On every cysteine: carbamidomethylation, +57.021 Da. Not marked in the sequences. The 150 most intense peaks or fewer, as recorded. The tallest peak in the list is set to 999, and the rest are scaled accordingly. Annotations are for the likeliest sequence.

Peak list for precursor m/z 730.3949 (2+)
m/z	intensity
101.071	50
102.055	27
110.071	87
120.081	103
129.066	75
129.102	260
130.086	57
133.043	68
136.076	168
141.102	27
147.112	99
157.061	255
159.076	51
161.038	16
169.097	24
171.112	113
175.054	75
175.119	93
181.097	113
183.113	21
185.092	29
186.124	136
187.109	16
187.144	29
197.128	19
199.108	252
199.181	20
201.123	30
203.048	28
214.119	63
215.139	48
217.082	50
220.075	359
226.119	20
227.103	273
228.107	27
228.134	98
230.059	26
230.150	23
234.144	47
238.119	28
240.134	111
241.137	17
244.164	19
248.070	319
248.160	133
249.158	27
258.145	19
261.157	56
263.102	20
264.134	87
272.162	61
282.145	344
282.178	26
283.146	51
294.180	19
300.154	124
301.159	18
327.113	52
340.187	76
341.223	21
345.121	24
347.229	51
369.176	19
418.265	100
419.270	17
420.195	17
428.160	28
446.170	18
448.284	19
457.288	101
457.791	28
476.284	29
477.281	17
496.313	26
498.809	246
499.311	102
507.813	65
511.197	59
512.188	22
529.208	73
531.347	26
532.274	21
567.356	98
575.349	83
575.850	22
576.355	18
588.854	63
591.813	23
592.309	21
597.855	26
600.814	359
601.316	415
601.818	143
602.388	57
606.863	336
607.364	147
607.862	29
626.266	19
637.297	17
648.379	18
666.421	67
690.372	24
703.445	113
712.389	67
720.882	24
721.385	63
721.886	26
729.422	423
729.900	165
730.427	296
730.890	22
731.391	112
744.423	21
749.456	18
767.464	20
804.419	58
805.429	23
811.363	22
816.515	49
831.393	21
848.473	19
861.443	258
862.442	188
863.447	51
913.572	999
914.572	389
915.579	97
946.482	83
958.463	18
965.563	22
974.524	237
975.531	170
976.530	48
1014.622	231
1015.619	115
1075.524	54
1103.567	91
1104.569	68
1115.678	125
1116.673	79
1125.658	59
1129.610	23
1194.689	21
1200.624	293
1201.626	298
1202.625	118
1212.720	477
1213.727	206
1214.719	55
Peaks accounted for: 147.112 = y1+ +K; 248.160 = y2+ +T; 347.229 = y3+ +V; 418.265 = y4+ +A; 531.347 = y5+ +I; 602.388 = y6+ +A; 816.515 = y8+ +LT; 913.572 = y9+ +P; 457.288 = y9++; 1014.622 = y10+ +T; 507.813 = y10++; 1115.678 = y11+ +T; 1212.720 = y12+ +P; 606.863 = y12++; 248.070 = b2+ +CS; 345.121 = b3+ +P; 446.170 = b4+ +T; 129.102 = y1-H2O+; 130.086 = y1-NH3+; 230.150 = y2-H2O+; 448.284 = y9-H2O++; 498.809 = y10-H2O++; 597.855 = y12-H2O++; 230.059 = b2-H2O+; 327.113 = b3-H2O+; 428.160 = b4-H2O+; 529.208 = b5-H2O+; 626.266 = b6-H2O+; 133.043 = a1+; 220.075 = a2+; 721.385 = precursor-H2O++; 272.162 = internal AVT; 282.145 = internal PTT-H2O; 300.154 = internal PTT; 496.313 = internal PLTAI; 283.146 = internal PTT-H2O isotope; 301.159 = internal PTT isotope; 419.270 = y4+ isotope; 457.791 = y9++ isotope; 499.311 = y10-H2O++ isotope; 607.364 = y12++ isotope; 607.862 = y12++ 2nd isotope; 721.886 = precursor-H2O++ isotope; 914.572 = y9+ isotope; 915.579 = y9+ 2nd isotope; 1015.619 = y10+ isotope; 1116.673 = y11+ isotope; 1213.727 = y12+ isotope; 1214.719 = y12+ 2nd isotope
Ranking:
1. CSPTTPLTAIAVTK [0.99]
Share of listed intensity explained: 44%
Bonds covered: 11 of 13
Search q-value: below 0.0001
Residues whose order the peaks leave open: C1-S2, L7-T8

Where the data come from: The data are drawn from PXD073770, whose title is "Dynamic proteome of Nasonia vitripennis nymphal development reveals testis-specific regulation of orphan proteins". Species: Nasonia vitripennis. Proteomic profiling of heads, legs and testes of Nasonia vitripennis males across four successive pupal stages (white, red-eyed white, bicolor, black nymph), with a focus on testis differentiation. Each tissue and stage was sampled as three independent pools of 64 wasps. Proteins were subjected to digestion with trypsin. MS/MS acquired on Q Exactive HF.